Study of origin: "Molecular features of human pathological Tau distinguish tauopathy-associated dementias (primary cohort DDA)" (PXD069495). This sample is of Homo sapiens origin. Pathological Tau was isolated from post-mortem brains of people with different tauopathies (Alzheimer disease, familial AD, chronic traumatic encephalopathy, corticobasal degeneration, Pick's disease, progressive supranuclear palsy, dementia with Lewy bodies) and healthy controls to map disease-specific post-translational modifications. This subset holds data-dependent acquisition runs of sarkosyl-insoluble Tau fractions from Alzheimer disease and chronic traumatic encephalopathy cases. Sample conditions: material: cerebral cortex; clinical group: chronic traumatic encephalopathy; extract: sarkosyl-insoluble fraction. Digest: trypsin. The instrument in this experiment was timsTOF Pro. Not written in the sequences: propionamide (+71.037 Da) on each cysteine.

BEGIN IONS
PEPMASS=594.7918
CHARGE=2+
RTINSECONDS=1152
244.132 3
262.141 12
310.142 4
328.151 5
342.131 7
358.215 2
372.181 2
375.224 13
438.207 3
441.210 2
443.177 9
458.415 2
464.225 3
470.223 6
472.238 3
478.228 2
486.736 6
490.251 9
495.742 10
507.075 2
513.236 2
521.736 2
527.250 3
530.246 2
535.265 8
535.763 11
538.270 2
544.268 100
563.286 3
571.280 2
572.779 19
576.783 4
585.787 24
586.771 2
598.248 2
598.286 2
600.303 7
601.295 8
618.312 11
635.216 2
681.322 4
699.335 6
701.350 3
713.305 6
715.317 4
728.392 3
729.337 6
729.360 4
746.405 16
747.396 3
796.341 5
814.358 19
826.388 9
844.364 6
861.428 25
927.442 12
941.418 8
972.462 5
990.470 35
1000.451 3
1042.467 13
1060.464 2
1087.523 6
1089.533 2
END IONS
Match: TPEDKQDIDK
Conf.: 99%
PTMs: none
Monoisotopic mass: 1187.5670 Da
Mass error: +1.7 ppm
Bond coverage: 9 of 9
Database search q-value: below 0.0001
Protein: Septin-5 (SEPTIN5, Q99719)
Protein positions: 13-22
Species: Homo sapiens
Specificity: one end was not made by the enzyme
Stretches of unproven order: none
Peaks accounted for: y2-H2O 244.132 | y2 262.141 | b3-H2O 310.142 | b3 328.151 | int. PED 342.131 | y3 375.224 | b4 443.177 | b8++ 464.225 | int. PEDK 470.223 | y4-H2O 472.238 | y8-H2O++ 486.736 | y4 490.251 | y8++ 495.742 | b9++ 521.736 | y9-H2O++ 535.265 | y9-NH3++ 535.763 | y9++ 544.268 | b5 571.280 | parent-H2O++ 585.787 | int. PEDKQ 598.286 | y5-H2O 600.303 | y5 618.312 | b6-H2O 681.322 | b6 699.335 | int. PEDKQD 713.305 | y6-H2O 728.392 | y6 746.405 | b7-H2O 796.341 | b7 814.358 | y7 861.428 | b8 927.442 | y8-H2O 972.462 | y8 990.470 | b9 1042.467 | y9 1087.523